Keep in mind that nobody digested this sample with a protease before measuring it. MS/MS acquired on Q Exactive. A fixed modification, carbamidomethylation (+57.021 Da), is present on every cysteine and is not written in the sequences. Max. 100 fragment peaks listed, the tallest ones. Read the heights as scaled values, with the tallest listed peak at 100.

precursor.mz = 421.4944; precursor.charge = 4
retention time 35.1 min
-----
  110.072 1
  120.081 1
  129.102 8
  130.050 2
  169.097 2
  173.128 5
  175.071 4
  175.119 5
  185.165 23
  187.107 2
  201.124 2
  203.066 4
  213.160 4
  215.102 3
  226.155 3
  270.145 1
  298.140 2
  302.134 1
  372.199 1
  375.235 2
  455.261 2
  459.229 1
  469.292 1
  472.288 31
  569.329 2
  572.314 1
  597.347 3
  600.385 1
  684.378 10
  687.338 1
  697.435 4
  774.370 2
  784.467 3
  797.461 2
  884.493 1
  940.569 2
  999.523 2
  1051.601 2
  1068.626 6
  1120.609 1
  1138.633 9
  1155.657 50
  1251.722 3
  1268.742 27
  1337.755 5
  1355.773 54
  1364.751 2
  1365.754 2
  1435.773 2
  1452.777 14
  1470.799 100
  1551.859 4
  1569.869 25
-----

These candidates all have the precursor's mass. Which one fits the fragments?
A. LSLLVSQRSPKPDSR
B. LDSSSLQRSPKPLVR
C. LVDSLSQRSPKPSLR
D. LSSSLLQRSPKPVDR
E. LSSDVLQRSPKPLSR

Option C, LVDSLSQRSPKPSLR.

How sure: 99%
Fragment matches:
* 175.119 = y1
* 375.235 = y3
* 472.288 = y4
* 600.385 = y5
* 697.435 = y6
* 784.467 = y7
* 940.569 = y8
* 1068.626 = y9
* 1155.657 = y10
* 1268.742 = y11
* 1355.773 = y12
* 1470.799 = y13
* 1569.869 = y14
* 213.160 = b2
* 455.261 = y4-NH3
* 1051.601 = y9-NH3
* 1138.633 = y10-NH3
* 569.329 = y10-H2O^2
* 1251.722 = y11-NH3
* 1337.755 = y12-H2O
* 1452.777 = y13-H2O
* 1551.859 = y14-H2O
* 185.165 = a2
* 173.128 = int SL-CO
* 175.071 = int DS-CO
* 187.107 = int VD-CO
* 201.124 = int SL
* 203.066 = int DS
* 215.102 = int VD
* 226.155 = int PK
* 302.134 = int VDS
* 372.199 = int SQR
* 459.229 = int SQRS